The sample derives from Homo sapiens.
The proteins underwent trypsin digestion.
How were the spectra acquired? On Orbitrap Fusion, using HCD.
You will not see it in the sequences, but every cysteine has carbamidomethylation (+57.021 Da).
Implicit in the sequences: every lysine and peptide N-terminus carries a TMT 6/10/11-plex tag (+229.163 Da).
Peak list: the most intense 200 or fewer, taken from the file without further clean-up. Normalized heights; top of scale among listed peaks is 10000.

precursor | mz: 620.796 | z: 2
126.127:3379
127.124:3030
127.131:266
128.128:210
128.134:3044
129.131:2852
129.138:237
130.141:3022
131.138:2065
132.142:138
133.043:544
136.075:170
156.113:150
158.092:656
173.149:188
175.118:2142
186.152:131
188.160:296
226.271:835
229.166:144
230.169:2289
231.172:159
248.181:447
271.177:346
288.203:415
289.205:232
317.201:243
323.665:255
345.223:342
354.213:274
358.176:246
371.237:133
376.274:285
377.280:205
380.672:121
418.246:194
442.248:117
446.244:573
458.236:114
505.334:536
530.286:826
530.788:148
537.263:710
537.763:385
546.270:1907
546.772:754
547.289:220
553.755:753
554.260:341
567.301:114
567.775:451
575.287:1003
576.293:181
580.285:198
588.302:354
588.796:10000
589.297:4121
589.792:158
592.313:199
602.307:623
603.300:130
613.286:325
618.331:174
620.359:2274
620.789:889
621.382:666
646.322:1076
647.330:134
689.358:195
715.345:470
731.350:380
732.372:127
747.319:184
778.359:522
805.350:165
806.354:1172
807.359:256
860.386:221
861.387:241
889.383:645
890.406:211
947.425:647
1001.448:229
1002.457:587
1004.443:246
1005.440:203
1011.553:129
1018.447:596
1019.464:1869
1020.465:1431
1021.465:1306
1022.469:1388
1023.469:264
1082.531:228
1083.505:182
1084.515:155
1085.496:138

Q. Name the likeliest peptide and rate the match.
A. SEEACM[Oxidation]LR [very strong]

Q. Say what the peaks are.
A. 126.13 reporter; 127.12 reporter; 127.13 reporter; 128.13 reporter; 128.13 reporter; 129.13 reporter; 129.14 reporter; 130.14 reporter; 131.14 reporter; 132.14 reporter isotope; 133.04 imm. C(cam); 158.09 y1-NH3; 175.12 y1; 230.17 intact tag; 231.17 intact tag isotope; 271.18 y2-NH3; 288.20 y2; 317.20 b1; 371.24 y3-CH4SO; 418.25 a2; 446.24 b2; 547.29 a3; 575.29 b3; 576.29 b3 isotope; 588.80 precursor-CH4SO 2+; 589.30 precursor-CH4SO 2+ isotope; 602.31 y5-CH4SO; 618.33 a4; 646.32 b4; 647.33 b4 isotope; 731.35 y6-CH4SO; 778.36 a5; 806.35 b5; 807.36 b5 isotope; 860.39 y7-CH4SO; 861.39 y7-CH4SO isotope

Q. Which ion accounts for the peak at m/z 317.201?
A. The ion b1 gives the peak at m/z 317.201; it corresponds to the first residue (S), charge 1+.

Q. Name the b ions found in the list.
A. b1, b2, b3, b4 and b5.